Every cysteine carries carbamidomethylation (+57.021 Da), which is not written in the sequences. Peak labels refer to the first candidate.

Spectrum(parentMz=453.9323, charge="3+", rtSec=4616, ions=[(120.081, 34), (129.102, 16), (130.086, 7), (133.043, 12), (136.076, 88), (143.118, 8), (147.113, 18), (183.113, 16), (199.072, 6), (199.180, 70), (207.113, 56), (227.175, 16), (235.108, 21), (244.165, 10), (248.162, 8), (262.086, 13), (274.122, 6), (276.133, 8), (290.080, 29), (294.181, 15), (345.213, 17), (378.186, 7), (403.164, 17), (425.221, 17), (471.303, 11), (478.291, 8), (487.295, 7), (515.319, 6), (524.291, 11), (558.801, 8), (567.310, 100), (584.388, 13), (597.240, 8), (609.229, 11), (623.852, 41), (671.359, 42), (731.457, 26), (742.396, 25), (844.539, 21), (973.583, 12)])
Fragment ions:
mz,ion
120.08,imm F
129.10,y1-H2O
130.09,y1-NH3
133.04,imm C(cam)
147.11,y1
199.18,a2
227.18,b2
244.17,y2
262.09,internal CE-CO
274.12,internal LC
290.08,internal CE
403.16,internal LCE
471.30,y4
478.29,y8-H2O^2+
487.30,y8^2+
558.80,y9-NH3^2+
567.31,y9^2+
584.39,y5
623.85,y10^2+
731.46,y6
844.54,y7
973.58,y8
Likeliest peptide: LLCELFIRAPK
Assignment confidence: 0.99
Calculated monoisotopic mass: 1358.7744 Da
Precursor mass error: +0.5 ppm
Bonds covered: 9 of 10
From protein: Protein polybromo-1 (PBRM1, Q86U86)
Position in protein: 67-77
Order taken from the database: R8-A9

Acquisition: Sample: Homo sapiens. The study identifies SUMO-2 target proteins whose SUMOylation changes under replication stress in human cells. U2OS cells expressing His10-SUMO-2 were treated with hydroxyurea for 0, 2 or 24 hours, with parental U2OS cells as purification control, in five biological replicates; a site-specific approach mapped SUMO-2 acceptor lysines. Sample details: strain: U2OS; treatment: untreated; time: 0 h; extract: His10-SUMO-2 conjugate purification (denaturing). Protease for the digest: trypsin. Note that fragmentation was by HCD.